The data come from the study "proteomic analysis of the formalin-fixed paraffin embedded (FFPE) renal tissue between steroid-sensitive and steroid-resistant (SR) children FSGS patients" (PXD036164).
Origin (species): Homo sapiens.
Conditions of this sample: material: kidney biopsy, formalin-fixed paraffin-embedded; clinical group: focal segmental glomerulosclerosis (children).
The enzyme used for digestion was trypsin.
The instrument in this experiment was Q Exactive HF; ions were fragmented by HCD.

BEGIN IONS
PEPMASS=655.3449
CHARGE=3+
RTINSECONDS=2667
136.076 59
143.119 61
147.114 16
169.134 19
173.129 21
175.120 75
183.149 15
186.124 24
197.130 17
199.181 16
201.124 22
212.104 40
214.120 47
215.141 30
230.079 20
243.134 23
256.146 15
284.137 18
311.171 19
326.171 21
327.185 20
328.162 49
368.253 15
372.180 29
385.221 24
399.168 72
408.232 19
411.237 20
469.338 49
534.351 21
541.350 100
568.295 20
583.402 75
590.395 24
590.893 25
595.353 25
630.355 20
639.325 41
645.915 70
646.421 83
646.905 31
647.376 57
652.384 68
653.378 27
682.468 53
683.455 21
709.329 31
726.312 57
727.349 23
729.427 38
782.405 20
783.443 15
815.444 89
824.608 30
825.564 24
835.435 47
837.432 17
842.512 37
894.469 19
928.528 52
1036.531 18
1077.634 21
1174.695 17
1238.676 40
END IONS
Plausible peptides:
1. (+57.02)-VGNPWDPNVLYGPLHTK (prob. 0.75)
2. none of these (prob. 0.25)
Fragment assignments: 136.076: immonium Y, 147.114: y1, 186.124: a2, 214.120: b2, 311.171: PNV internal, 328.162: b3, 385.221: y3, 399.168: PWD internal, 408.232: y7 2+, 595.353: y5, 652.384: y6, 709.329: PWDPNV internal, 726.312: b6, 815.444: y7, 928.528: y8